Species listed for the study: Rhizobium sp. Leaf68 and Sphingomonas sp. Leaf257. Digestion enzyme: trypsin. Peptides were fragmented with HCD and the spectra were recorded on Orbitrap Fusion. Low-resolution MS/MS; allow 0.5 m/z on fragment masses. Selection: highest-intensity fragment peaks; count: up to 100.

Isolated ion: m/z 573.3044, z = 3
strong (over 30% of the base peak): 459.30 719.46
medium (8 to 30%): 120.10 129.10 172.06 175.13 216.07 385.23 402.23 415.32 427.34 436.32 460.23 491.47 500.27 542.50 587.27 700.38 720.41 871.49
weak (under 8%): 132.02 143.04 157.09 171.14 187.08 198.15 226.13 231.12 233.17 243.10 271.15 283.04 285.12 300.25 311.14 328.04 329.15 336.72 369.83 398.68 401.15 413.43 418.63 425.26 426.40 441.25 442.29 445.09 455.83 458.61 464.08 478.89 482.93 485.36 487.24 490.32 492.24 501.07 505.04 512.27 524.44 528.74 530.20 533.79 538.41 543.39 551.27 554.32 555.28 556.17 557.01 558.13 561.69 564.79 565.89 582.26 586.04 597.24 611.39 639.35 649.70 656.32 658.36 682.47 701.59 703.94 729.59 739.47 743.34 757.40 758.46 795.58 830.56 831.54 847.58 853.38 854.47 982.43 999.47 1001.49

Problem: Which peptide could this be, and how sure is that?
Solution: GASKGEGLGNQFLGNIR
Probability: 0.99
Other possibilities: nothing close

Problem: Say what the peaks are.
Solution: 120.10 [immonium F], 129.10 [b2], 175.13 [y1], 198.15 [b3-18], 216.07 [b3], 385.23 [y3-17], 401.15 [b5], 402.23 [y3], 427.34 [b10-18^2], 436.32 [b10^2], 459.30 [y4], 460.23 [y4 iso1], 491.47 [b11-18^2], 500.27 [b11^2], 512.27 [b6-18], 530.20 [b6], 587.27 [b7], 700.38 [b8], 719.46 [y6], 720.41 [y6 iso1], 757.40 [b9], 758.46 [b9 iso1], 847.58 [y7], 871.49 [b10], 999.47 [b11]

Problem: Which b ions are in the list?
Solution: b2, b3, b5, b6, b7, b8, b9, b10 and b11.

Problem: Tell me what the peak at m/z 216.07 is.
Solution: The ion at m/z 216.07 is b3, corresponding to the first 3 residues (GAS), charge 1+.

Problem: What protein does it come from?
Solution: Ribosome-binding ATPase YchF (ychF, A0A147IKU5, Sphingomonas sanguinis), residues 80 to 96 (shared; other genes: 1).

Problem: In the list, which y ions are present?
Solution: y1, y3, y4, y6 and y7.